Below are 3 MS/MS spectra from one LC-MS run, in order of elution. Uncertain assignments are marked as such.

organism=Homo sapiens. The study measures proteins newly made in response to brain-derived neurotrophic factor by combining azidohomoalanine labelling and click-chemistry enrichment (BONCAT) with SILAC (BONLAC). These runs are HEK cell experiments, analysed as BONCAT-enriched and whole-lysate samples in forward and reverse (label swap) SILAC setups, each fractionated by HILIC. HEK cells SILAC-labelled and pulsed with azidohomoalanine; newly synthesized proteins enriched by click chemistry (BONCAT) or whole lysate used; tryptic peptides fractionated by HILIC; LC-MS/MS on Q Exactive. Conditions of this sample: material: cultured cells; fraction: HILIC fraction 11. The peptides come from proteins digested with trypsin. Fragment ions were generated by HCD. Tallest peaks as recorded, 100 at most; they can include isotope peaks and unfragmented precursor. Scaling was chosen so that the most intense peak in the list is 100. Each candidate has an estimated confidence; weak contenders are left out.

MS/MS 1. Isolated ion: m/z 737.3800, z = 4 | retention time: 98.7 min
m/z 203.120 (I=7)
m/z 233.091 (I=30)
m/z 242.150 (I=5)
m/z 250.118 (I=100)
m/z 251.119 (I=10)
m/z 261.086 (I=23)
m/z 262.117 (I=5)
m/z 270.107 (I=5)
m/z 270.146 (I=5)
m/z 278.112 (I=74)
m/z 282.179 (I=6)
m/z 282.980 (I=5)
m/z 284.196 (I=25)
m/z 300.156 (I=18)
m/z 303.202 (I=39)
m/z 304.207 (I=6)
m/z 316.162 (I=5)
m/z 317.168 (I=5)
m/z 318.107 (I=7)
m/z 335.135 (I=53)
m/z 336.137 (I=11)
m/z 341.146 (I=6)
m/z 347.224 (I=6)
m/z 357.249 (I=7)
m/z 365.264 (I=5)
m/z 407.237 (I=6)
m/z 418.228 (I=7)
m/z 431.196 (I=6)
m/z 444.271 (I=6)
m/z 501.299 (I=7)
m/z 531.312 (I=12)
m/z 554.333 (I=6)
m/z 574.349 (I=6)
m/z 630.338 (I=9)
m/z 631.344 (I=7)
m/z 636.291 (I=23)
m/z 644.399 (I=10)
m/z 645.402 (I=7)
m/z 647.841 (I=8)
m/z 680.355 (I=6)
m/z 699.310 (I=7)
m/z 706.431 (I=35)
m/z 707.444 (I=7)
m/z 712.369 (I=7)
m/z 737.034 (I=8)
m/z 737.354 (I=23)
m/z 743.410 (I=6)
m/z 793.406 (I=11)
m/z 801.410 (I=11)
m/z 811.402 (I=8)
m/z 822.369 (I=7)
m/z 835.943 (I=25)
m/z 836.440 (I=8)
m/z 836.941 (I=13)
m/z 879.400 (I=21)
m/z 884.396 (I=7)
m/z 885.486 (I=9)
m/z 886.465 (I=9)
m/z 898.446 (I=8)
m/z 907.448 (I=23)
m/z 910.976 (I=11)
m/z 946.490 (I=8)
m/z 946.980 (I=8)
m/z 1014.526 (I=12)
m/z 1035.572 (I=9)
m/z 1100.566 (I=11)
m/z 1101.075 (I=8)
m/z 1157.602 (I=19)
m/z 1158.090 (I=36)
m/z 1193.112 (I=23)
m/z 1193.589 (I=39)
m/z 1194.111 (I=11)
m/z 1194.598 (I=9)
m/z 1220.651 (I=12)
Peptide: NYGILADATEQVGQHKDAYQVILDGVK picked at isotope +1 (confidence 80%); NYGILADATEQ(+0.98)VGQHKDAYQVILDGVK (confidence 10%)
Assigned peaks, assuming the first: y3 303.20, y4 418.23, y5 531.31, y6 644.40, y11 1220.65, y13++ 743.41, y15++ 835.94, y16++ 885.49, y21++ 1157.60, y22++ 1193.11, b2 278.11, b3 335.14, b2-NH3 261.09, b3-NH3 318.11, b4-NH3 431.20, a2 250.12, internal GIL 284.20, internal LAD 300.16, a2 isotope 251.12, y3 isotope 304.21, b3 isotope 336.14, y6 isotope 645.40, y15++ isotope 836.44, y15++ 2nd isotope 836.94

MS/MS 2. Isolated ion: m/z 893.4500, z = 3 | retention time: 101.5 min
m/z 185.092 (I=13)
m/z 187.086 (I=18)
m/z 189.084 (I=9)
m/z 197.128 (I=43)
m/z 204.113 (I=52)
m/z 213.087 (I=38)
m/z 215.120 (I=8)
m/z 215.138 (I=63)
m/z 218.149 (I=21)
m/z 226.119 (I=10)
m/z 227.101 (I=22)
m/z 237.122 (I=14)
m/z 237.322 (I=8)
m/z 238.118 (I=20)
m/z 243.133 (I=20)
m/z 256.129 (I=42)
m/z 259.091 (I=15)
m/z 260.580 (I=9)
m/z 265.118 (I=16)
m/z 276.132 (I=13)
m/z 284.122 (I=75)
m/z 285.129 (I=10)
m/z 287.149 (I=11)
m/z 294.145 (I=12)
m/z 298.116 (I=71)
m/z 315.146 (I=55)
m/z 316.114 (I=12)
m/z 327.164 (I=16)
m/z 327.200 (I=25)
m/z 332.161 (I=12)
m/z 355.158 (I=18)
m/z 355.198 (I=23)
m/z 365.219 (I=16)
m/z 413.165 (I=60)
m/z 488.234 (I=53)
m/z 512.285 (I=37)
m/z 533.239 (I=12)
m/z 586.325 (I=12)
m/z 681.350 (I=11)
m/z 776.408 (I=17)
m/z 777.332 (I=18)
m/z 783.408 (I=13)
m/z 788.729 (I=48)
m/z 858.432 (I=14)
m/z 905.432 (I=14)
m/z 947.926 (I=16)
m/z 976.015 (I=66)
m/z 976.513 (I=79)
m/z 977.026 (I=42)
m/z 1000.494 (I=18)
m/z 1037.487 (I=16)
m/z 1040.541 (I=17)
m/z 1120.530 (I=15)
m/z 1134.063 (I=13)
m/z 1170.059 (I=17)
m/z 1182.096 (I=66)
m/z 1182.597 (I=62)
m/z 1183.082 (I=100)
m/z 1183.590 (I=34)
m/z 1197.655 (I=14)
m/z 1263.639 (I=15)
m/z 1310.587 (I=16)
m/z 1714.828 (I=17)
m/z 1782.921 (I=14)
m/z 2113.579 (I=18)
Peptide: WQPGEEPAGSVVQDSRLDTIFFAK picked at isotope +1 (confidence 90%)
PTMs: none
Share of listed intensity explained: 43%
Assigned peaks: y2 218.15, y3 365.22, y4 512.29, y10 1197.66, y16 1782.92, y18++ 976.02, y19++ 1040.54, y22++ 1182.10, b2 315.15, y6-NH3++ 355.20, b2-NH3 298.12, a2 287.15, internal PAG 226.12, internal PGE 284.12, internal GEE 316.11, internal VVQ 327.20, internal EPAG 355.16, internal PGEE 413.17, internal PGE isotope 285.13, y18++ isotope 976.51, y22++ isotope 1182.60

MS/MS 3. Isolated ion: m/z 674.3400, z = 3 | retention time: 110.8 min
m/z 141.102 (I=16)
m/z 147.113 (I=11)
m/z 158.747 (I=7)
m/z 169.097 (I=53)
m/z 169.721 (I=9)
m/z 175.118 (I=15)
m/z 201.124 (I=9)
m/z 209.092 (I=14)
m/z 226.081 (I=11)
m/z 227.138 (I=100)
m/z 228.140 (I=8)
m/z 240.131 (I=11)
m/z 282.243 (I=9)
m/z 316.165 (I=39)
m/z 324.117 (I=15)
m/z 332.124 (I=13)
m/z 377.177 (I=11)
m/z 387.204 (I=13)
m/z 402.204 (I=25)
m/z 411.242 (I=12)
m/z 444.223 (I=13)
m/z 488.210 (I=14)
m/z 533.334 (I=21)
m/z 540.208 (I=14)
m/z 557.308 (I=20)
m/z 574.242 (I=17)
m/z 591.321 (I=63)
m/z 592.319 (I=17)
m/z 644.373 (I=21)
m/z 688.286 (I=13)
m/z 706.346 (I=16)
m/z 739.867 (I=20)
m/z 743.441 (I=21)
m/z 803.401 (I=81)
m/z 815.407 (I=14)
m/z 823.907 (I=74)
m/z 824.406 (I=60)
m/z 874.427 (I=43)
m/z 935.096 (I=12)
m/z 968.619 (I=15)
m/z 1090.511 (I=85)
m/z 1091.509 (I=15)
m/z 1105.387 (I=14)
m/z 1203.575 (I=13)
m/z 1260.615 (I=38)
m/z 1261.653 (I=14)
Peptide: (+43.01)-ALFPAFAGLSEAPDGGSSRK (confidence 99%)
PTMs: carbamylation on the N-terminus
Share of listed intensity explained: 62%
Assigned peaks: y1 147.11, y6 591.32, y7 706.35, y8 803.40, y8++ 402.20, y9 874.43, y11 1090.51, y13 1260.62, y15++ 739.87, y17++ 823.91, internal PA-CO 141.10, internal PA 169.10, internal LS 201.12, internal FPA 316.17, internal PAFA 387.20, internal PAFAG 444.22, internal PAFAGL 557.31, y6 isotope 592.32, y17++ isotope 824.41, y11 isotope 1091.51